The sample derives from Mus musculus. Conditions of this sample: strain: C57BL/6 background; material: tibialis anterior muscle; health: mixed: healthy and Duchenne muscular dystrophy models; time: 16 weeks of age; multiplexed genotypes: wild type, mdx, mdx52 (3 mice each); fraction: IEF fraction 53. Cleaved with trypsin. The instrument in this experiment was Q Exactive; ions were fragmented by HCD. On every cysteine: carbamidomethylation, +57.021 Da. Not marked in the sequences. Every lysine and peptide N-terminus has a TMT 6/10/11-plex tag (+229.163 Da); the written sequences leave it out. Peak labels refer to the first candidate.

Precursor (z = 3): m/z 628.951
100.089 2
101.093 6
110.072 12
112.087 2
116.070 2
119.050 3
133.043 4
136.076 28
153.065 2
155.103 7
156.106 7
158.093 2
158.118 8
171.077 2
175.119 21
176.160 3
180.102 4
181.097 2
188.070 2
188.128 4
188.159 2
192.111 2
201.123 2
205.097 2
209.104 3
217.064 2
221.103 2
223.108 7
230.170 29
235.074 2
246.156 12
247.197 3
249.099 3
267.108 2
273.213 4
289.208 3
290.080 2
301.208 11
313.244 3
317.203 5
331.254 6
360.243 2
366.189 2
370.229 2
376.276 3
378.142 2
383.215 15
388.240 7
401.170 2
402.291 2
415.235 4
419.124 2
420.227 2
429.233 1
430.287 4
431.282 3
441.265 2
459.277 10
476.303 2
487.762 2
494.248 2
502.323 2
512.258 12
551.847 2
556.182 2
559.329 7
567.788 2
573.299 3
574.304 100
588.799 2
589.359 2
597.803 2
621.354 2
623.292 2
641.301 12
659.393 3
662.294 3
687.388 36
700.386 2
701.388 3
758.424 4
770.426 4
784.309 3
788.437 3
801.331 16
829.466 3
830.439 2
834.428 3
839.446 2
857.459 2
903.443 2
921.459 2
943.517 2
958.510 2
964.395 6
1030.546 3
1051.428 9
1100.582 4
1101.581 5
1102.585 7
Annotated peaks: 574.304 = b4, 687.388 = b5, 230.170 = tag ion, 136.076 = imm. Y, 175.119 = y1, 801.331 = y6, 383.215 = y3, 512.258 = y4, 246.156 = y2, 110.072 = imm. H, 641.301 = y5, 301.208 = b1, 459.277 = b3, 1051.428 = y8, 388.240 = b2, 964.395 = y7, 133.043 = imm. C(cam), 770.426 = b6-64, 273.213 = a1, 431.282 = a3, 209.104 = internal HA, 249.099 = internal EH-18, 784.309 = y6-17, 834.428 = b6, 659.393 = a5, 158.093 = y1-17, 401.170 = y6^2, 217.064 = internal M[Oxidation]S-18, 366.189 = y3-17, 903.443 = b7-18, 419.124 = internal CEE, 235.074 = internal M[Oxidation]S, 290.080 = internal CE, 112.087 = imm. R-17, 267.108 = internal EH, 370.229 = b2-18, 623.292 = y5-18, 556.182 = internal CEEH, 857.459 = b7-64, 494.248 = y4-18, 441.265 = b3-18, 921.459 = b7, 192.111 = y3^2, 360.243 = a2
Possible identities:
  ASADLM[Oxidation]SYCEEHAR: 99%
Modifications: oxidation on M6; Formula: C74[13C]4H122N21[15N]O28S2; Calculated mass: 1883.8345 Da; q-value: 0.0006; Organism: Mus musculus; Stretches of unproven order: none